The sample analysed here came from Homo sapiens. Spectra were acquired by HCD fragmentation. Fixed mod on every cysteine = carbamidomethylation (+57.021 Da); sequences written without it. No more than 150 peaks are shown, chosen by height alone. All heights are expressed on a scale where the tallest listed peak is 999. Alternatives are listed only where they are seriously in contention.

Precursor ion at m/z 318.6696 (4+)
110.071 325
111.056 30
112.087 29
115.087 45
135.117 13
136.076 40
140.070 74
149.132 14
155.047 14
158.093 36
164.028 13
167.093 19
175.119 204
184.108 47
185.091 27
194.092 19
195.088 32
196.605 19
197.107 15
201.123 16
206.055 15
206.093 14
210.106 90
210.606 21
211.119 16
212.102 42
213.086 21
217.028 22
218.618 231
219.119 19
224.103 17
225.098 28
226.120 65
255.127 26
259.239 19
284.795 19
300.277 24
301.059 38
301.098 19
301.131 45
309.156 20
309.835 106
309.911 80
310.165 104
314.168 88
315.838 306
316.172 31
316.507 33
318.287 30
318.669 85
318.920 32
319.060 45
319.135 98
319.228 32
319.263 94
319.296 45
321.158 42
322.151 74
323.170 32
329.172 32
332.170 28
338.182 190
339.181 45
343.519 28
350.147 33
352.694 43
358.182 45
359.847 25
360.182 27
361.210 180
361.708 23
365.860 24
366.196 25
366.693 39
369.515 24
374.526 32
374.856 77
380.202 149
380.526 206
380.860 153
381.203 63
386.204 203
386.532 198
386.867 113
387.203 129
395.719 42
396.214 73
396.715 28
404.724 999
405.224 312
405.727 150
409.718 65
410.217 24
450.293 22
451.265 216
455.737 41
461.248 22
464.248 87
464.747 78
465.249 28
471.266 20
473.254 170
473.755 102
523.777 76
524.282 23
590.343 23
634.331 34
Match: PQTHSNRIYR [99%]
PTMs: none
Calculated mass: 1270.6531 Da
Error: -3.0 ppm
Bonds covered: 7 of 9
Protein: Heat shock protein HSP 90-beta (HSP90AB1, P08238)
Position in protein: 673-682
Protein's organism: Homo sapiens
Measured neutral mass: 1270.649 Da
Ions assigned: 110.07 -> Imm-H; 112.09 -> Imm-R-NH3; 136.08 -> Imm-Y; 158.09 -> y1-NH3; 175.12 -> y1; 224.10 -> b4-NH3 2+; 225.10 -> internal HS; 226.12 -> b2; 309.16 -> b3-H2O; 314.17 -> precursor-H2O 4+; 315.84 -> y7 3+; 316.17 -> y7 3+ isotope; 316.51 -> y7 3+ 2nd isotope; 318.67 -> precursor 4+; 318.92 -> precursor 4+ isotope; 321.16 -> y2-NH3; 338.18 -> y2; 352.69 -> y5-NH3 2+; 358.18 -> internal SNR; 361.21 -> y5 2+; 361.71 -> y5 2+ isotope; 395.72 -> y6-H2O 2+; 396.21 -> y6-NH3 2+; 396.72 -> y6-NH3 2+ isotope; 404.72 -> y6 2+; 405.22 -> y6 2+ isotope; 405.73 -> y6 2+ 2nd isotope; 451.27 -> y3; 464.25 -> y7-H2O 2+; 464.75 -> y7-H2O 2+ isotope; 465.25 -> y7-H2O 2+ 2nd isotope; 471.27 -> internal SNRI; 473.25 -> y7 2+; 473.76 -> y7 2+ isotope; 523.78 -> y8 2+; 524.28 -> y8 2+ isotope; 590.34 -> y4-NH3